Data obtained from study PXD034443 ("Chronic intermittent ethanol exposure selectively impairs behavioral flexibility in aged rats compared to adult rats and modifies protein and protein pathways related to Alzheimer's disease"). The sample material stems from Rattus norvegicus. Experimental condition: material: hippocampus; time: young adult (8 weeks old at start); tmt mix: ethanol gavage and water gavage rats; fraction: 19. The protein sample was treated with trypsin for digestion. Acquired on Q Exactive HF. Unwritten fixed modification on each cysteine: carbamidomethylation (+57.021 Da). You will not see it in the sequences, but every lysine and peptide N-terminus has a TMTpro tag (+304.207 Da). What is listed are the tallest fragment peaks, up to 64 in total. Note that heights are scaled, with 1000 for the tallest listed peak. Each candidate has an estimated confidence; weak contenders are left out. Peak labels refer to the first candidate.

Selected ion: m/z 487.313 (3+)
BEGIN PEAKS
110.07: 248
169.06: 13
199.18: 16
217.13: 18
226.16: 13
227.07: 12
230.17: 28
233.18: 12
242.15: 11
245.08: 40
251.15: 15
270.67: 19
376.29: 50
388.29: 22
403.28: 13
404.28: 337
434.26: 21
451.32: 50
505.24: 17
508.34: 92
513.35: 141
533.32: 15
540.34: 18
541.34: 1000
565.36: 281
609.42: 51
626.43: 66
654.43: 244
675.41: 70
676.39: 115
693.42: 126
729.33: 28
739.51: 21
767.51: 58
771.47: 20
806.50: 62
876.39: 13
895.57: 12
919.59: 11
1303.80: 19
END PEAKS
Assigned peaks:
m/z 451.32: y1 +K
m/z 226.16: y1^2
m/z 508.34: y2 +G
m/z 565.36: y3 +G
m/z 693.42: y4 +Q
m/z 806.50: y5 +L
m/z 919.59: y6 +L
m/z 404.28: b1 +V
m/z 541.34: b2 +H
m/z 654.43: b3 +L
m/z 767.51: b4 +L
m/z 895.57: b5 +Q
m/z 675.41: y4-18
m/z 676.39: y4-17
m/z 376.29: a1
m/z 513.35: a2
m/z 626.43: a3
m/z 739.51: a4
m/z 242.15: internal-LQ
m/z 251.15: internal-HL
m/z 110.07: imm. H
Candidates, best first: {"VHLLQGGK": "very strong"}
Modified residues: only the fixed ones
Chemical formula: C54[13C]14H116N14[15N]4O16
Monoisotopic mass: 1458.9168 Da
Intensity explained: 88%
Organism: Rattus norvegicus
Measured neutral mass: 1458.917 Da